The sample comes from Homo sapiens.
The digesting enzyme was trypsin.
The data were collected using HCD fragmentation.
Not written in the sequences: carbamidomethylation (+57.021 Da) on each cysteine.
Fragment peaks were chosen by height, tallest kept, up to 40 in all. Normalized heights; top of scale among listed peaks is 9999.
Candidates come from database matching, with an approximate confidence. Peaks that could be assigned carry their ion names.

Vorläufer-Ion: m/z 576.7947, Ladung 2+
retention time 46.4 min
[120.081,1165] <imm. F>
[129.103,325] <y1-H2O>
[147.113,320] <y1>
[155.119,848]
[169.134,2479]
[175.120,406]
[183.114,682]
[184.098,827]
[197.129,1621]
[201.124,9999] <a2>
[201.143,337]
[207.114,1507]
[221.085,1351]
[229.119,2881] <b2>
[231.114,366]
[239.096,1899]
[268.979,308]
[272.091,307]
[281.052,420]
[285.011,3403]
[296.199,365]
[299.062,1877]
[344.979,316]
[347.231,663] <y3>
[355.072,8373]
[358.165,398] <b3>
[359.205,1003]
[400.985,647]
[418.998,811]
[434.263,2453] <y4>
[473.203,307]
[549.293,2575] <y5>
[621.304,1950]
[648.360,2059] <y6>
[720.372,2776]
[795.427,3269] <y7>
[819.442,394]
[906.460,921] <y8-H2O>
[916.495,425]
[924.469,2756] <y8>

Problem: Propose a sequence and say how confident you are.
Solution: N[Deamidated]LEFVDSSLK [0.99]

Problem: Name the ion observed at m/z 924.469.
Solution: The ion observed at m/z 924.469 is y8. It represents the last 8 residues (EFVDSSLK), charge 1+.

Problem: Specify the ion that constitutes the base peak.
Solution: m/z 201.124 represents a2, namely the first 2 residues (NL), charge 1+, minus CO.

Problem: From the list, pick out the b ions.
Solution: b2 and b3.

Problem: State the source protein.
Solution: Zinc finger protein 816 (ZNF816, Q0VGE8), residues 59 to 68.